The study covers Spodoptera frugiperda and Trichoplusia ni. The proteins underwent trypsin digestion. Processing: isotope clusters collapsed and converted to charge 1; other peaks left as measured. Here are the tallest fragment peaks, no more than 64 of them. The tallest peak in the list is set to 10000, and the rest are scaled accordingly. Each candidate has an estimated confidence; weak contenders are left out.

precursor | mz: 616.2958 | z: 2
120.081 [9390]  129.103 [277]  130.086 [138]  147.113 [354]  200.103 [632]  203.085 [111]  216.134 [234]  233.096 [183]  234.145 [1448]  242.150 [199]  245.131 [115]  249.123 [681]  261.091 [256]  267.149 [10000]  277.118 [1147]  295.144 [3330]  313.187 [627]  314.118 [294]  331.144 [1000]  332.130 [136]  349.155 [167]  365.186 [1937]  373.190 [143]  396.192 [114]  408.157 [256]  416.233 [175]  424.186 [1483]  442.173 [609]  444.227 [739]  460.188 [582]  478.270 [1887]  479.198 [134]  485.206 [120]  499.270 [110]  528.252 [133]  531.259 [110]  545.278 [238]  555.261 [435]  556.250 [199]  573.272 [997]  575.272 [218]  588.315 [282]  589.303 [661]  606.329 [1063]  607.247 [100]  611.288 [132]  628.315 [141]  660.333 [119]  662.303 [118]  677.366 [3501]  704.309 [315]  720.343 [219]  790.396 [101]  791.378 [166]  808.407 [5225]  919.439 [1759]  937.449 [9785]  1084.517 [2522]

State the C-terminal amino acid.
K = lysine.

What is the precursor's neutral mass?
That works out to 1230.577 Da: (m/z − 1.00728) × 2.

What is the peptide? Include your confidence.
FFEMAQLMSK (99%)

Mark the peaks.
120.081 [Imm-F], 129.103 [y1-H2O], 130.086 [y1-NH3], 147.113 [y1], 200.103 [int AQ], 203.085 [int MA], 216.134 [y2-H2O], 233.096 [int EM-CO], 234.145 [y2], 242.150 [int QL], 245.131 [int LM], 249.123 [int FE-CO], 261.091 [int EM], 267.149 [a2], 277.118 [int FE], 295.144 [b2], 313.187 [int AQL], 314.118 [int EMA-H2O], 331.144 [int MAQ], 332.130 [int EMA], 365.186 [y3], 373.190 [int QLM], 396.192 [a3], 408.157 [int FEM], 424.186 [b3], 444.227 [int MAQL], 460.188 [int EMAQ], 478.270 [y4], 479.198 [int FEMA], 588.315 [y5-H2O], 589.303 [y5-NH3], 606.329 [y5], 677.366 [y6], 790.396 [y7-H2O], 791.378 [y7-NH3], 808.407 [y7], 919.439 [y8-H2O], 937.449 [y8], 1084.517 [y9]

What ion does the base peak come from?
What appears at m/z 267.149 is a2, namely the first 2 residues (FF), charge 1+, minus CO.

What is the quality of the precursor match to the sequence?
The calculated m/z comes out at 616.2961, for an error of -0.5 ppm.